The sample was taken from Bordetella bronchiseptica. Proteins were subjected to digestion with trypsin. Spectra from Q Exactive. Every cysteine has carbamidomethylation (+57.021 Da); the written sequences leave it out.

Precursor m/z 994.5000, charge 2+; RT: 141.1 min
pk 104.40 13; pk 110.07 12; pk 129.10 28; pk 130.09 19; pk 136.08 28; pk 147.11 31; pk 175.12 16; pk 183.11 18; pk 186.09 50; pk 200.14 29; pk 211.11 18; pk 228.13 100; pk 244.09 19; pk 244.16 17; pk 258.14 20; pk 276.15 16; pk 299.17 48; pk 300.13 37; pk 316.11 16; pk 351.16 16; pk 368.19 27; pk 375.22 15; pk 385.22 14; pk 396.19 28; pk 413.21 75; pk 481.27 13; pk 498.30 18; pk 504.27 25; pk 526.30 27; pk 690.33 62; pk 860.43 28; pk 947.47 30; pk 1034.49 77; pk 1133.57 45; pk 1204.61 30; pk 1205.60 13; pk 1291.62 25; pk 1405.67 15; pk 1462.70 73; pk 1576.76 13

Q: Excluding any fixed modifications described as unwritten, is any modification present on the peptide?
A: No modifications to list.

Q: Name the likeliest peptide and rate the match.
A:
1. INANIGNSAVSSGIGEEVEK (near certain)

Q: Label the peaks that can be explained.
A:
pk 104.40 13 ?; pk 110.07 12 ?; pk 129.10 28 y(1)-18; pk 130.09 19 y(1)-17; pk 136.08 28 ?; pk 147.11 31 y(1); pk 175.12 16 ?; pk 183.11 18 ?; pk 186.09 50 int(NA); pk 200.14 29 a(2); pk 211.11 18 b(2)-17; pk 228.13 100 b(2); pk 244.09 19 ?; pk 244.16 17 ?; pk 258.14 20 y(2)-18; pk 276.15 16 y(2); pk 299.17 48 b(3); pk 300.13 37 int(NAN); pk 316.11 16 int(GEE); pk 351.16 16 ?; pk 368.19 27 ?; pk 375.22 15 y(3); pk 385.22 14 a(4); pk 396.19 28 b(4)-17; pk 413.21 75 b(4); pk 481.27 13 ?; pk 498.30 18 a(5); pk 504.27 25 y(4); pk 526.30 27 b(5); pk 690.33 62 y(6); pk 860.43 28 y(8); pk 947.47 30 y(9); pk 1034.49 77 y(10); pk 1133.57 45 y(11); pk 1204.61 30 y(12); pk 1205.60 13 ?; pk 1291.62 25 y(13); pk 1405.67 15 y(14); pk 1462.70 73 y(15); pk 1576.76 13 ?

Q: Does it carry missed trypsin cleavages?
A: No site was missed.